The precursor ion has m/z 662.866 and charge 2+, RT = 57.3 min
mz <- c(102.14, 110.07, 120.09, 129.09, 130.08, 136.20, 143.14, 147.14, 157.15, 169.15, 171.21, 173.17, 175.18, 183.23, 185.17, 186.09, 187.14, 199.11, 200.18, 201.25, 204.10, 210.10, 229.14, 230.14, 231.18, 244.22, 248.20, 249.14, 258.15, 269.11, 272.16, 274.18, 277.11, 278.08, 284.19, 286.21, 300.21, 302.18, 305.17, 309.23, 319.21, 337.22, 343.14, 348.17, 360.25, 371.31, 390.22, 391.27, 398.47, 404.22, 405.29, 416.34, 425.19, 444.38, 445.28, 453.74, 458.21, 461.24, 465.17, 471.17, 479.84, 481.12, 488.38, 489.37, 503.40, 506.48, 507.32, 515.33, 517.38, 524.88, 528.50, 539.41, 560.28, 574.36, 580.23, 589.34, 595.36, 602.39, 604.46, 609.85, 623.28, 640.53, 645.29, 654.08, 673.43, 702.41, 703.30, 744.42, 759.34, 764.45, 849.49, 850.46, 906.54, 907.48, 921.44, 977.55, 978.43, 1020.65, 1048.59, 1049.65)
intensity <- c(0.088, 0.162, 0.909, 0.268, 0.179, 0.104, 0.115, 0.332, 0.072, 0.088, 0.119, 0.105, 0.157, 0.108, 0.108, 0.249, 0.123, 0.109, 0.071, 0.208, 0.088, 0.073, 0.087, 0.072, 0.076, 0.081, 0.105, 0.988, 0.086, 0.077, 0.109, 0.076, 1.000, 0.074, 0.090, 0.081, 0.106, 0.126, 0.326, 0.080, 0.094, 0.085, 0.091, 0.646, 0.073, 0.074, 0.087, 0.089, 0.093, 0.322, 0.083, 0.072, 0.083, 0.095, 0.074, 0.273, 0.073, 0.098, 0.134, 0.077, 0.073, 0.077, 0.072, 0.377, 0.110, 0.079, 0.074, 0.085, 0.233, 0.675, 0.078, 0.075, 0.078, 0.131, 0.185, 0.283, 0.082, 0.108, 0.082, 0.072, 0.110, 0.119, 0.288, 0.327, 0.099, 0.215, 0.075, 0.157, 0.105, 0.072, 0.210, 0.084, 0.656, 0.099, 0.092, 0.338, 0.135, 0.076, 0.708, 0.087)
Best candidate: FEAAGFK[Carbamidomethyl]IVGTK - 0.75
Matched peaks: {"129.09": "y1-H2O", "147.14": "y1", "231.18": "y2-NH3", "248.20": "y2", "249.14": "a2", "277.11": "b2", "305.17": "y3", "348.17": "b3", "391.27": "a4", "404.22": "y4", "405.29": "y4 M+1", "416.34": "y7-H2O++", "453.74": "y8++", "458.21": "b5-H2O", "489.37": "y9++", "517.38": "y5", "524.88": "y10++", "589.34": "y11++", "623.28": "b6", "654.08": "prec-H2O++", "702.41": "y6", "703.30": "y6 M+1", "849.49": "y7", "850.46": "y7 M+1", "906.54": "y8", "907.48": "y8 M+1", "921.44": "b8", "977.55": "y9", "978.43": "y9 M+1", "1020.65": "b9", "1048.59": "y10", "1049.65": "y10 M+1"}

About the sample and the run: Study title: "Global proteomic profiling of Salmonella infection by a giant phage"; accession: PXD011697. Sample details: organism: Salmonella enterica serovar Typhimurium; material: cells; medium: M9CA medium with glucose. Cleavage enzyme: trypsin. MS instrument: Orbitrap Fusion Lumos. Expect fragment mass errors of up to 0.5 m/z.